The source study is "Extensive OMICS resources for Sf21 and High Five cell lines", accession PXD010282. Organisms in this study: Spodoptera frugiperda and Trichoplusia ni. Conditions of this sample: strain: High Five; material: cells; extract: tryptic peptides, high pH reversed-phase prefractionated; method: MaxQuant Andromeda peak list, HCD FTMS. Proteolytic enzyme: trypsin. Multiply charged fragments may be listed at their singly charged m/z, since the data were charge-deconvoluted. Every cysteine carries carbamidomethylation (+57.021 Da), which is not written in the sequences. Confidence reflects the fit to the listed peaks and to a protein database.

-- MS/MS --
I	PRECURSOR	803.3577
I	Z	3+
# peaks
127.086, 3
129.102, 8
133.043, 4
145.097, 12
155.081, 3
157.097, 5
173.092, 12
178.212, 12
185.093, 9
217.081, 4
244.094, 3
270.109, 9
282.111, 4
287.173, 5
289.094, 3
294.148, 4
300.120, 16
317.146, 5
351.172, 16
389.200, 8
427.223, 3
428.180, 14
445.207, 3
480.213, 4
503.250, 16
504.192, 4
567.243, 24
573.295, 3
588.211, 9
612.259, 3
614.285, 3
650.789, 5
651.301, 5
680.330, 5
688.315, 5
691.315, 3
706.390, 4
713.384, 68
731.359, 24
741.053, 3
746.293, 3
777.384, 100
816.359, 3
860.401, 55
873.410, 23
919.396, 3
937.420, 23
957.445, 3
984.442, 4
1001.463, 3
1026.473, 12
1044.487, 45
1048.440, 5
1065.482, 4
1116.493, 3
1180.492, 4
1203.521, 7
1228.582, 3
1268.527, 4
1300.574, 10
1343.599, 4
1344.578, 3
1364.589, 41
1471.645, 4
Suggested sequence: ATDTDKVEPSPSDQCPLSEGM[Oxidation]K (confident)
Mods: oxidation on M21
Elemental formula: C97H158N26O41S2
Monoisotopic mass: 2407.0519 Da
Precursor error: -0.3 ppm
Share of listed intensity explained: 87%
Bonds covered: 15 of 21
Protein: N-alpha-acetyltransferase 40 (LOC113498728, A0A7E5W2C7)
Location: 216-237
Observed mass: 2407.051 Da
Fragment assignments: 129.102 = y1-H2O, 133.043 = imm. C(cam), 145.097 = a2, 155.081 = b2-H2O, 157.097 = internal PS-CO, 173.092 = b2, 185.093 = internal PS, 217.081 = internal TD, 244.094 = internal DQ, 270.109 = b3-H2O, 282.111 = internal PSD-H2O, 287.173 = y3-CH4SO, 294.148 = y2, 300.120 = internal PSD, 351.172 = y3, 389.200 = y7++, 427.223 = internal PLSE, 428.180 = internal PSDQ, 480.213 = y4, 503.250 = y5-CH4SO, 504.192 = b5, 567.243 = y5, 588.211 = internal PSDQC, 614.285 = b6-H2O, 680.330 = y6, 713.384 = y7-CH4SO, 731.359 = b7, 777.384 = y7, 816.359 = b15++, 860.401 = b8, 873.410 = y8-CH4SO, 919.396 = y8-H2O, 937.420 = y8, 957.445 = b9, 1001.463 = y18-H2O++, 1026.473 = b10-H2O, 1044.487 = b10, 1048.440 = y9-NH3, 1065.482 = y9, 1180.492 = y10, 1228.582 = b12, 1343.599 = b13, 1364.589 = y12, 1471.645 = b14